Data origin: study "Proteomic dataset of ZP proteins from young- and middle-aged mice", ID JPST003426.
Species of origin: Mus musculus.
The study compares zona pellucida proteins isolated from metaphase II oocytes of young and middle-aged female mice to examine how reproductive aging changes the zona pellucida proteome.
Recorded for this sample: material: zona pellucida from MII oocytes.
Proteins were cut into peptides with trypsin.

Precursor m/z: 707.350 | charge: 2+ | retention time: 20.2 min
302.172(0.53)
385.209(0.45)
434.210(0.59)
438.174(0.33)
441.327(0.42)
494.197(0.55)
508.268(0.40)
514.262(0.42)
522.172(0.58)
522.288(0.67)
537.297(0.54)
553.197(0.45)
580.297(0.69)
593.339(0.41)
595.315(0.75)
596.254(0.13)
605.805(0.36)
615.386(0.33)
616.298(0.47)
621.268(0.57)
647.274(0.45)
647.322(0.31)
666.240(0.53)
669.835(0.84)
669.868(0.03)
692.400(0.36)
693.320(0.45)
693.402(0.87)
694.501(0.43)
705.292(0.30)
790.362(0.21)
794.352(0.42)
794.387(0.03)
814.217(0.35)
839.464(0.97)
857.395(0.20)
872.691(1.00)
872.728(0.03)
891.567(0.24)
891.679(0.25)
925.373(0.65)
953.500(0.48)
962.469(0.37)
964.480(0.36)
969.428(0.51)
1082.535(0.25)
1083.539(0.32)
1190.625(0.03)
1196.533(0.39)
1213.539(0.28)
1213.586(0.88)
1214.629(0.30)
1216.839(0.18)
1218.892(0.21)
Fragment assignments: no ion series assigned
Proposed peptide: none found
Measured neutral mass: 1412.685 Da